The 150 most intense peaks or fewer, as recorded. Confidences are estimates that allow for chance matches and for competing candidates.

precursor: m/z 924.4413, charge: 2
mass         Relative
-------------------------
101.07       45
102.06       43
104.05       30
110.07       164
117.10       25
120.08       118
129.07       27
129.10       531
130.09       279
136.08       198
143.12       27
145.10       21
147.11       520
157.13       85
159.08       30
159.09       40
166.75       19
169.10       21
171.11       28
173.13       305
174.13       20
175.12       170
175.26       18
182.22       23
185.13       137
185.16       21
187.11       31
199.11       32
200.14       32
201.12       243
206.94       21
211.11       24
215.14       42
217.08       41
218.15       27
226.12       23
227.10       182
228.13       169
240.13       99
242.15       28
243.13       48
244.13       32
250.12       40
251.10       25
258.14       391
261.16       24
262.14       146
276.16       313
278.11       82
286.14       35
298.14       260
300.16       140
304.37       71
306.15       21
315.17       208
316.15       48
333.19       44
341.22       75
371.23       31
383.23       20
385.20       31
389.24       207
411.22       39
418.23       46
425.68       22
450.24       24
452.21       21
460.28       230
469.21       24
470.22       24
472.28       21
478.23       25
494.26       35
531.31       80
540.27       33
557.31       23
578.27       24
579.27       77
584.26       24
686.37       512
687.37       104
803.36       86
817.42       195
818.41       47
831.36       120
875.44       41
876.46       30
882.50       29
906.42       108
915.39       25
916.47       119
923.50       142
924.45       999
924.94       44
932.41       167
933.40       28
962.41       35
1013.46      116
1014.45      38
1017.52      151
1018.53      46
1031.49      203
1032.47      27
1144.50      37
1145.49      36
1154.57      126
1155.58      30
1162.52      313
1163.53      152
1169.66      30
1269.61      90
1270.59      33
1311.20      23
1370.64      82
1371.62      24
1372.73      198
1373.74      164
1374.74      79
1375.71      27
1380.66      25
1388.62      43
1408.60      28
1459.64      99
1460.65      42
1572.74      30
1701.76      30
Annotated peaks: 102.06 Imm-E, 104.05 Imm-M, 110.07 Imm-H, 129.10 y1-18, 130.09 y1-17, 136.08 Imm-Y, 147.11 y1, 157.13 internal AL-28, 173.13 a2, 174.13 a2 isotope, 185.13 internal AL, 199.11 internal PE-28, 200.14 internal LN-28, 201.12 b2, 215.14 internal LE-28, 217.08 internal TN[+0.9840], 227.10 internal PE, 228.13 internal LN, 243.13 internal LE, 250.12 internal NY-28, 258.14 y2-18, 276.16 y2, 278.11 internal NY, 298.14 b3-17, 315.17 b3, 371.23 y3-18, 389.24 y3, 411.22 internal PEAL, 450.24 y8-17^2+, 460.28 y4, 478.23 b4, 579.27 b5, 686.37 y6, 687.37 y6 isotope, 803.36 a7, 817.42 y7, 831.36 b7, 915.39 b8-17, 916.47 y8, 924.45 prec^2+, 932.41 b8, 1013.46 b9-18, 1014.45 b9-17, 1017.52 y9, 1018.53 y9 isotope, 1031.49 b9, 1144.50 b10-18, 1154.57 y10, 1155.58 y10 isotope, 1162.52 b10, 1163.53 b10 isotope, 1269.61 y11, 1370.64 y12, 1388.62 b12, 1459.64 b13, 1460.65 b13 isotope, 1572.74 b14, 1701.76 b15
Plausible peptides: {"SLNYTN[+0.9840]HTVMPEALEK": "99%"}
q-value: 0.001

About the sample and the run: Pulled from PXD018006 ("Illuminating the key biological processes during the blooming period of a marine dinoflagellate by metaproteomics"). The sample material stems from Prorocentrum donghaiense. Sample conditions: material: cells (field phytoplankton); setting: coastal sea, dinoflagellate bloom area; extract: tryptic peptides, high-pH reversed-phase fraction. The peptides come from proteins digested with trypsin. The peptide ions were fragmented by HCD; the mass spectrometer was Q Exactive HF.